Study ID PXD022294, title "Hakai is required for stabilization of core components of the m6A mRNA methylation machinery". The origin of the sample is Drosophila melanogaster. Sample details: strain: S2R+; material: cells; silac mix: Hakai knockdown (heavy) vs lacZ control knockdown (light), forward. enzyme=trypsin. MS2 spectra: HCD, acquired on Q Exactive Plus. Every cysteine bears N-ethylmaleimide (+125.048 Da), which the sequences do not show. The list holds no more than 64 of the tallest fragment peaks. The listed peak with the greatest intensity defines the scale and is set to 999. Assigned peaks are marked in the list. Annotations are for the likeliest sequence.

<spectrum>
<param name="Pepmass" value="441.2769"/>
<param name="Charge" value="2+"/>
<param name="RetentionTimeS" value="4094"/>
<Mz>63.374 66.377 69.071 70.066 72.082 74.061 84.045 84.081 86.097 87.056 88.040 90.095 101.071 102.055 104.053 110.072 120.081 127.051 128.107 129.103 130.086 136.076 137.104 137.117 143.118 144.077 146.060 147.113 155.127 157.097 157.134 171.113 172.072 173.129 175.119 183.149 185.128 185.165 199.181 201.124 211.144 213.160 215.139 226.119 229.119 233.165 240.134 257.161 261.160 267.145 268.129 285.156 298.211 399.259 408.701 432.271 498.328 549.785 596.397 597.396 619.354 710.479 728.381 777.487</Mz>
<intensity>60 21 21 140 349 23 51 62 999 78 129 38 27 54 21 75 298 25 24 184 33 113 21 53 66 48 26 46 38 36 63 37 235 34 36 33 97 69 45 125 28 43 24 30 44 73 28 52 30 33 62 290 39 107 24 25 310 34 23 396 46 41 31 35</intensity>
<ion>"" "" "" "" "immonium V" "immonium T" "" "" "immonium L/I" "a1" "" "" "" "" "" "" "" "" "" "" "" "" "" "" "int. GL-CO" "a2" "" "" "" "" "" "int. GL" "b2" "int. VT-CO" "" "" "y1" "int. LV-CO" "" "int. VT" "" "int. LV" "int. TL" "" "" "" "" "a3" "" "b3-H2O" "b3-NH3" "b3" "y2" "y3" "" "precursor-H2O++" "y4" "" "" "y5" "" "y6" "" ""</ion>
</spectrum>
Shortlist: {"NGLVVTLR(+10)": "near certain"}
Modifications: a heavy SILAC label on R8; Mass error: +2.6 ppm; Explained intensity: 62%; Bonds covered: 6 of 7; Species: Drosophila melanogaster; Residues whose order the peaks leave open: N1-G2